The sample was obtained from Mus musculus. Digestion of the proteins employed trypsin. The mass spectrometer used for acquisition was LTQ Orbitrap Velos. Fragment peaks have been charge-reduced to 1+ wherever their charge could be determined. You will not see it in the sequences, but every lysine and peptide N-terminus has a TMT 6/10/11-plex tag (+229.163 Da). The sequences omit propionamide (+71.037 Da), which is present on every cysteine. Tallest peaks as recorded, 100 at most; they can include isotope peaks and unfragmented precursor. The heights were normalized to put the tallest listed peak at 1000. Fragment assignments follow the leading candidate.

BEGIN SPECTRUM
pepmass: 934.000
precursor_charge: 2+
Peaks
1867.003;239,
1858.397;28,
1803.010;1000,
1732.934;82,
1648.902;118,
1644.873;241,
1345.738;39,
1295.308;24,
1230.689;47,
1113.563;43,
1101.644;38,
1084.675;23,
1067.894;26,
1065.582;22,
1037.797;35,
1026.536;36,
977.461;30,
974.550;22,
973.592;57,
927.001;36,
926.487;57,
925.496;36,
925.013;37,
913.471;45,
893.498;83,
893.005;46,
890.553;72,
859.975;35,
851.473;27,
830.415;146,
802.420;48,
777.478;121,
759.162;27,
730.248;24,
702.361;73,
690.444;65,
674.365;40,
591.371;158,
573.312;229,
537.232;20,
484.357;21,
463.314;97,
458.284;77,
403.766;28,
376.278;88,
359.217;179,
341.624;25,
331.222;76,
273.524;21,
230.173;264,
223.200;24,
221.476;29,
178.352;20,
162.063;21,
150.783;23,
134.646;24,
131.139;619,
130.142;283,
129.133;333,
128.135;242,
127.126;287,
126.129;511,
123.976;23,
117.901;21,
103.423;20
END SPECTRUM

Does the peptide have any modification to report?
Yes, the peptide carries oxidation on M6.

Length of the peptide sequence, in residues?
12 amino acid residues.

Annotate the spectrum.
376.278 (y1), 463.314 (y2), 591.371 (y3), 690.444 (y4), 777.478 (y5), 890.553 (y6), 359.217 (b1), 458.284 (b2), 573.312 (b3), 702.361 (b4), 830.415 (b5), 977.461 (b6), 1345.738 (y10-64), 1026.536 (b7-64), 331.222 (a1), 674.365 (a4), 802.420 (a5), 925.013 (parent-18^2), 925.496 (parent-17^2), 1867.003 (parent), 230.173 (whole tag), 126.129 (tag reporter), 127.126 (tag reporter), 128.135 (tag reporter), 129.133 (tag reporter), 130.142 (tag reporter), 131.139 (tag reporter)

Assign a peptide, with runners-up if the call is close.
EVDEQM(ox)LSVQSK
Probability: 99%
Other contenders: none found

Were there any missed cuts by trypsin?
Zero missed sites.

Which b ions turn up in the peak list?
b1, b2, b3, b4, b5 and b6.